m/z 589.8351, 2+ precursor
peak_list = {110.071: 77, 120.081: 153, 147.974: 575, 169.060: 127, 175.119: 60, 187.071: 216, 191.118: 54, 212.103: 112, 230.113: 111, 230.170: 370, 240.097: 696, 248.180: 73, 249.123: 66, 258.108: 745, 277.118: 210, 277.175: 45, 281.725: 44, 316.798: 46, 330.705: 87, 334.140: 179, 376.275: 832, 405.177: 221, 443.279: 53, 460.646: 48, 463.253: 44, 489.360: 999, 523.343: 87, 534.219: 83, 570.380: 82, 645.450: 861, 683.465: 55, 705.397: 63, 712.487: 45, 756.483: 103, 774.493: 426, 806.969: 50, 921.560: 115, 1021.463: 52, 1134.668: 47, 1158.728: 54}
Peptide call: (+42.01)-GSAFEGVIK(+229.16) (99%)
Molecular formula: C51[13C]4H88N11[15N]O16
Error: +0.9 ppm
Intensity explained: 78%
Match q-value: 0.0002
Protein's organism: Canis lupus
Observed mass: 1177.656 Da
Order not shown by the fragments: G1-S2, G6-V7
Annotation:
376.28	y1+ +K(+229.16)
489.36	y2+ +I
645.45	y4+ +GV
774.49	y5+ +E
921.56	y6+ +F
187.07	b2+ +(+42.01)-GS
258.11	b3+ +A
405.18	b4+ +F
534.22	b5+ +E
756.48	y5-H2O+
169.06	b2-H2O+
240.10	b3-H2O+
230.11	a3+
249.12	int FE-CO
277.12	int FE
334.14	int FEG
120.08	imm F
230.17	tag ion

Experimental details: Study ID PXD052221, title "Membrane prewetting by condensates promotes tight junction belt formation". In terms of species, the sample is from Canis lupus familiaris. Time-resolved APEX2 proximity proteomics of ZO-1 in MDCK-II cells after a calcium switch, to follow how tight junction composition changes during belt assembly. Samples are compared with the calcium-depleted state (time zero) using TMT10plex labelling. The sample: strain: MDCK-II. Proteolysis: trypsin. These spectra were measured on Orbitrap Fusion Lumos.